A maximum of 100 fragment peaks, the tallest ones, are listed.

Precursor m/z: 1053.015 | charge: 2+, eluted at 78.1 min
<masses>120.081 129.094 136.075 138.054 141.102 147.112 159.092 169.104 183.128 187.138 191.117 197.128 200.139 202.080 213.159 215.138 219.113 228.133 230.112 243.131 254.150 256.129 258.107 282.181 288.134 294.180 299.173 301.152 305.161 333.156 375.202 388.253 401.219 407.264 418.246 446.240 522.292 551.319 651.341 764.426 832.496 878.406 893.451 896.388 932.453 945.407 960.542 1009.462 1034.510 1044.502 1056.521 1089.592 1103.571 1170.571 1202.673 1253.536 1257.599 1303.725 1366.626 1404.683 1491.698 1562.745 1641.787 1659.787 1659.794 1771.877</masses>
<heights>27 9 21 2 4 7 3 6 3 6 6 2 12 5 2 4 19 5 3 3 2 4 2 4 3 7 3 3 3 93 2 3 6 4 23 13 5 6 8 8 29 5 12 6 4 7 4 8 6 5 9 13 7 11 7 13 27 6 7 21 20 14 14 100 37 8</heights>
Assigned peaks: 147.112 y1 +K, 294.180 y2 +F, 407.264 y3 +L, 522.292 y4 +D, 651.341 y5 +E, 764.426 y6 +I, 893.451 y7 +E, 1056.521 y8 +Y, 1170.571 y9 +N, 1257.599 y10 +S, 1404.683 y11 +F, 1491.698 y12 +S, 1562.745 y13 +A, 1659.787 y14 +P, 219.113 b2 +FA, 333.156 b3 +N, 446.240 b4 +L, 1641.787 y14-H2O, 191.117 a2, 305.161 a3, 418.246 a4, 1044.502 p-NH3++, 200.139 NL-CO internal, 202.080 SN internal, 228.133 NL internal, 256.129 PAS internal, 282.181 LPA internal, 299.173 ANL internal, 120.081 Imm-F, 136.075 Imm-Y
ID: FANLPASFSNYEIEDLFK (prob. 0.99)
Mods: none | Calculated mass: 2104.0153 Da | Share of listed intensity explained: 68% | Backbone bonds with an ion: 16 of 17 | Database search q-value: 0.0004 | Residues the ladder does not order: F1-A2

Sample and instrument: Digestion of the proteins employed trypsin.